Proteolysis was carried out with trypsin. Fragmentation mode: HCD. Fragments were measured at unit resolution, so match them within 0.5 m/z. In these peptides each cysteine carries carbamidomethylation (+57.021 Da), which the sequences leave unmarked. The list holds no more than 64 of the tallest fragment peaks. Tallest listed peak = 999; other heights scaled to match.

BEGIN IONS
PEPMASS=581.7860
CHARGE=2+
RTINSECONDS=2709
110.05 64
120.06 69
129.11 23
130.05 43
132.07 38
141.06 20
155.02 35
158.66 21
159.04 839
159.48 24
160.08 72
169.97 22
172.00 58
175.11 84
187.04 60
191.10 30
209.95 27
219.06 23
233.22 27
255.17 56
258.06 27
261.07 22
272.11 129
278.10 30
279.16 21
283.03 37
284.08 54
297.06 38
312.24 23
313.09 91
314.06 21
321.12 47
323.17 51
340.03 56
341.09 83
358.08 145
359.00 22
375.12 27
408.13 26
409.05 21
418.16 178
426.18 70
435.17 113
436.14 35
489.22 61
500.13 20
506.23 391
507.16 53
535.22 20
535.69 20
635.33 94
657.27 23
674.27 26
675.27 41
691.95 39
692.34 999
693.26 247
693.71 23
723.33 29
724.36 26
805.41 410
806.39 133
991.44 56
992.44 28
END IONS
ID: GNWIGEAPYR (confident)
Theoretical neutral mass: 1161.5567 Da
Explained intensity: 74%
Backbone bonds with an ion: 7 of 9
Order taken from the database: G1-N2, P8-Y9
Assigned peaks: y6 692.34, imm. W 159.04, y7 805.41, y4 506.23, y6 iso1 693.26, y3-NH3 418.16, b3 358.08, y7 iso1 806.39, y3 435.17, y5 635.33, y1 175.11, b3-NH3 341.09, y4-NH3 489.22, b2 172.00, y8 991.44, b3-H2O 340.03, y4 iso1 507.16, y2-NH3 321.12, y6-NH3 675.27, y3 iso1 436.14, b2-NH3 155.02, y8 iso1 992.44, y6-H2O 674.27, b6 657.27, b3 iso1 359.00